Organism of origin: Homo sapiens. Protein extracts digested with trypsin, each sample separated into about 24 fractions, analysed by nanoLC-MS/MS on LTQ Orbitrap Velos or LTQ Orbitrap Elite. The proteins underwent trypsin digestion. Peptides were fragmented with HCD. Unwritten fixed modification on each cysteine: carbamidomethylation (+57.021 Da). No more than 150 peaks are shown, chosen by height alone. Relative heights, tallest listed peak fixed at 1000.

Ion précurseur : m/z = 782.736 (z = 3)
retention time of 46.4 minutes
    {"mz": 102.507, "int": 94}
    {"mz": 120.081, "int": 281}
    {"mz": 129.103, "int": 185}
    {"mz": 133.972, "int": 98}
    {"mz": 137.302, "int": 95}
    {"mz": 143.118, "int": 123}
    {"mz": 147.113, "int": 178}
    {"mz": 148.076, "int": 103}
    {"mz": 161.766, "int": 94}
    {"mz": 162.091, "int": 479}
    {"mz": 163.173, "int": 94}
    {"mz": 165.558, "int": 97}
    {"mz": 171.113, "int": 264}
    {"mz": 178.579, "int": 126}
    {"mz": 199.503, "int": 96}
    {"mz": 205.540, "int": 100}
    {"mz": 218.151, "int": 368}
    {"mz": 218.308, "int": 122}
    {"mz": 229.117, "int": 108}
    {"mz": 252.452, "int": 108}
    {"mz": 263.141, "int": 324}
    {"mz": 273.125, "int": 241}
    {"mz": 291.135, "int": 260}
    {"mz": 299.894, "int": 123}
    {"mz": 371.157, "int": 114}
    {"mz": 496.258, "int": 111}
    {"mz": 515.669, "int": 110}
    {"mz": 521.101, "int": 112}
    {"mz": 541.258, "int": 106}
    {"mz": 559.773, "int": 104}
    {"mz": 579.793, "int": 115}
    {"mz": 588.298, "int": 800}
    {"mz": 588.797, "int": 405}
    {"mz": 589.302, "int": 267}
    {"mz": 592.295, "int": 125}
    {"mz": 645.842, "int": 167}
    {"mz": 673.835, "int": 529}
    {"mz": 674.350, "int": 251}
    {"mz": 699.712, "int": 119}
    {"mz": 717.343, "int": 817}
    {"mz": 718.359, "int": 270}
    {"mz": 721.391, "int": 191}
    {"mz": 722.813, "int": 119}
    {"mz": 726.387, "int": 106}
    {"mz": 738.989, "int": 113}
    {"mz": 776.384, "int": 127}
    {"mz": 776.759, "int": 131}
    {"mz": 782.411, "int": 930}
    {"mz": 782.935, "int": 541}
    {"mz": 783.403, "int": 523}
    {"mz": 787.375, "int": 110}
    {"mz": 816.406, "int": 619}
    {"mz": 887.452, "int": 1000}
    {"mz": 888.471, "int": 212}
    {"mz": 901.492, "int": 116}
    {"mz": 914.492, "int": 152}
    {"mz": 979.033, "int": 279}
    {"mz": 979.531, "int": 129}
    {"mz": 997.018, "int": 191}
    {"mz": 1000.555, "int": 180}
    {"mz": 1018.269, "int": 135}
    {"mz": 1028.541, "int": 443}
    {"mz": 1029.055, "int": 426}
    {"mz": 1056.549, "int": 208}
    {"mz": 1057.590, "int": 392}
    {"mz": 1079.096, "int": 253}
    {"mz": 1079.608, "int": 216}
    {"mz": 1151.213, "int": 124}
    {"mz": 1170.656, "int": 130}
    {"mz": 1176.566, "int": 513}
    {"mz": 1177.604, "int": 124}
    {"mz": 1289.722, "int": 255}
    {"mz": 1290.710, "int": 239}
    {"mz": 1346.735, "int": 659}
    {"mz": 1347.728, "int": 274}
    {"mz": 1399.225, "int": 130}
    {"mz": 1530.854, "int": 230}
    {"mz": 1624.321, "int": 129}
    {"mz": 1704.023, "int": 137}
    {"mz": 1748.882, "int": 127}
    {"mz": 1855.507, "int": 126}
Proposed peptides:
#1 (+42.01)-FTVETRGAGTGGLGLAVEGPSEAK	probable, 90%
PTMs: acetylation on the N-terminus
Molecular formula: C101H164N28O36
Monoisotopic mass: 2345.1863 Da
Intensity explained: 44%
Bond coverage: 11 of 23
Species: Homo sapiens
Residues whose order the peaks leave open: F1-T2, V3-E4, T5-R6, G7-G12, L13-G14, G19-E22
Labelled peaks: 120.081 [imm(F)] | 129.103 [y1-H2O] | 143.118 [internal GL-CO] | 147.113 [y1] | 162.091 [a1] | 171.113 [internal GL] | 218.151 [y2] | 229.117 [internal VE] | 263.141 [a2] | 273.125 [b2-H2O] | 291.135 [b2] | 371.157 [internal EGPS] | 579.793 [b12-H2O(2+)] | 588.298 [y6] | 589.302 [y6 13C] | 673.835 [b14(2+)] | 717.343 [y7] | 721.391 [b15-H2O(2+)] | 776.384 [b6] | 816.406 [y8] | 887.452 [y9] | 914.492 [y20(2+)] | 1028.541 [y22(2+)] | 1170.656 [y12] | 1176.566 [b12]